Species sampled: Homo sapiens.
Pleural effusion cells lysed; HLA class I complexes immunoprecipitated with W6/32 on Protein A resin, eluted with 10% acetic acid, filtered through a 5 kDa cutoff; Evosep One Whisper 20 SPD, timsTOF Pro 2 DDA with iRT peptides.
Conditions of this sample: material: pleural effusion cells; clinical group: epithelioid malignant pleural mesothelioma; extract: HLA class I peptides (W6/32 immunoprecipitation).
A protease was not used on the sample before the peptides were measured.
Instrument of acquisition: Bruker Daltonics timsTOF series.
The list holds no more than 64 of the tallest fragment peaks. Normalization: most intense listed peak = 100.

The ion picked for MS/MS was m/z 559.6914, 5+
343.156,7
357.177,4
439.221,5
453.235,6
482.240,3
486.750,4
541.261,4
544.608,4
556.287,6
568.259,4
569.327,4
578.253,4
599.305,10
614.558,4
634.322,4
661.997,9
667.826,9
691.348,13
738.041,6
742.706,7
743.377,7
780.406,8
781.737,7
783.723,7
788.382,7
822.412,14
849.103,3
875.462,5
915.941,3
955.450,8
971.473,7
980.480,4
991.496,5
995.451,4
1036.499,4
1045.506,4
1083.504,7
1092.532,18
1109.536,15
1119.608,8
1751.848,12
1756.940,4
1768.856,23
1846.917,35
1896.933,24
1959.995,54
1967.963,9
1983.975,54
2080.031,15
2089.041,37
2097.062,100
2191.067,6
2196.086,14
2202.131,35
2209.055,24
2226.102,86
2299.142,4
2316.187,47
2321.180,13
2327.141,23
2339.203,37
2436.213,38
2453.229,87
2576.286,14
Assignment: LDLNLELSKFRMPQPSSGRESPRH [probable, 90%]
Elemental formula: C120H196N38O37S
Monoisotopic mass: 2793.4344 Da
Precursor error: -4.9 ppm
Bonds covered: 10 of 23
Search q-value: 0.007
Protein match: NADH dehydrogenase [ubiquinone] flavoprotein 3, mitochondrial (NDUFV3, P56181)
Protein positions: 85-108
Fragment matches: 1109.536 = y10; 667.826 = y12++; 541.261 = y14+++; 1768.856 = y15; 1896.933 = y16; 1983.975 = y17; 661.997 = y17+++; 2097.062 = y18; 2226.102 = y19; 742.706 = y19+++; 2339.203 = y20; 780.406 = y20+++; 2453.229 = y21; 569.327 = b5; 995.451 = y9-NH3; 2080.031 = y18-NH3; 2321.180 = y20-H2O; 2436.213 = y21-NH3; 556.287 = p-NH3^5; 343.156 = int(DLN); 357.177 = int(NLE)